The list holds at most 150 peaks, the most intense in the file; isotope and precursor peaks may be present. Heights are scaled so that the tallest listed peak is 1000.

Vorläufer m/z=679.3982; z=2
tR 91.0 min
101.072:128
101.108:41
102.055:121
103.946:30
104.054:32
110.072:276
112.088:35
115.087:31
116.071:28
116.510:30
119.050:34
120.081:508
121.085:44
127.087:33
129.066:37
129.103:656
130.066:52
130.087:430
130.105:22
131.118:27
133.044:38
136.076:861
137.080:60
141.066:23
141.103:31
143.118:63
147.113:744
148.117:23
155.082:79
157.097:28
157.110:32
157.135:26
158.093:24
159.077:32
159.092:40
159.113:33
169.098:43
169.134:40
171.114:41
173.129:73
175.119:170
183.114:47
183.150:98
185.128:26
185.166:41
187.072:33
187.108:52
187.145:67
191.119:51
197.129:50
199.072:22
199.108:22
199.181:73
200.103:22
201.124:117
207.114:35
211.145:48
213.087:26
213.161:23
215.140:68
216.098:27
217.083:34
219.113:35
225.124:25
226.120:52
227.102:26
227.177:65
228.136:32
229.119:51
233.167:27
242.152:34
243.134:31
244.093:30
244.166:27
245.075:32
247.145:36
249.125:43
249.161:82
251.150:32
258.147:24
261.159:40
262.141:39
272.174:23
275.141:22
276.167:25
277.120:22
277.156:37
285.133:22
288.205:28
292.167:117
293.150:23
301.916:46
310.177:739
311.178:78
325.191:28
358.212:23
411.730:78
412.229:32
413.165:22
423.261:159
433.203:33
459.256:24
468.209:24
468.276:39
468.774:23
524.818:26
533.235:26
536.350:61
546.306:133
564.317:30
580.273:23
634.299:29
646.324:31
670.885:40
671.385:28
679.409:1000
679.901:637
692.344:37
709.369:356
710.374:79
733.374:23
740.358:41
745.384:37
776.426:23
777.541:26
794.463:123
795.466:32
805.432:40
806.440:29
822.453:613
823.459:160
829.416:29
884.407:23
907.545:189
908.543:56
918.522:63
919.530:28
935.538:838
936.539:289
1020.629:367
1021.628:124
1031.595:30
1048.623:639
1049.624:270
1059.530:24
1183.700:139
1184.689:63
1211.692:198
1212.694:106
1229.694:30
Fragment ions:
* 147.113 = y1
* 310.177 = y2
* 423.261 = y3
* 536.350 = y4
* 546.306 = b4
* 709.369 = b5
* 822.453 = b6
* 411.730 = b6++
* 935.538 = b7
* 468.276 = b7++
* 1048.623 = b8
* 524.818 = b8++
* 1211.692 = b9
* 129.103 = y1-H2O
* 130.087 = y1-NH3
* 292.167 = y2-H2O
* 293.150 = y2-NH3
* 692.344 = b5-NH3
* 805.432 = b6-NH3
* 1031.595 = b8-NH3
* 794.463 = a6
* 907.545 = a7
* 1020.629 = a8
* 670.885 = precursor-NH3++
* 199.181 = internal IL-CO
* 227.177 = internal IL
* 233.167 = internal LF-CO
* 249.125 = internal FE-CO
* 249.161 = internal YI-CO
* 261.159 = internal LF
* 277.120 = internal FE
* 277.156 = internal YI
* 101.108 = imm. K
* 102.055 = imm. E
* 112.088 = imm. R-NH3
* 120.081 = imm. F
* 136.076 = imm. Y
* 121.085 = imm. F iso1
* 130.105 = y1-H2O iso1
* 137.080 = imm. Y iso1
* 148.117 = y1 iso1
* 311.178 = y2 iso1
* 412.229 = b6++ iso1
* 468.774 = b7++ iso1
* 671.385 = precursor-NH3++ iso1
* 710.374 = b5 iso1
* 795.466 = a6 iso1
* 806.440 = b6-NH3 iso1
* 823.459 = b6 iso1
* 908.543 = a7 iso1
* 936.539 = b7 iso1
* 1021.628 = a8 iso1
* 1049.624 = b8 iso1
* 1212.694 = b9 iso1
Matches: {"RLFEYILLYK": "99%"}
Mods: none | Mass error: +0.9 ppm | Intensity explained: 64% | Backbone bonds with an ion: 6 of 9 | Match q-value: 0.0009 | From protein: Mammalian ependymin-related protein 1 (EPDR1, Q9UM22) | Protein positions: 90-99 | Species: Homo sapiens | Neutral mass: 1356.782 Da | Stretches of unproven order: R1-E4

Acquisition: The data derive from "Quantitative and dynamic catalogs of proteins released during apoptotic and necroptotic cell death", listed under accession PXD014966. Sampled organism(s): Homo sapiens. The sample: time: 7 h; method: label-free. Digested with trypsin. Fragmentation | HCD.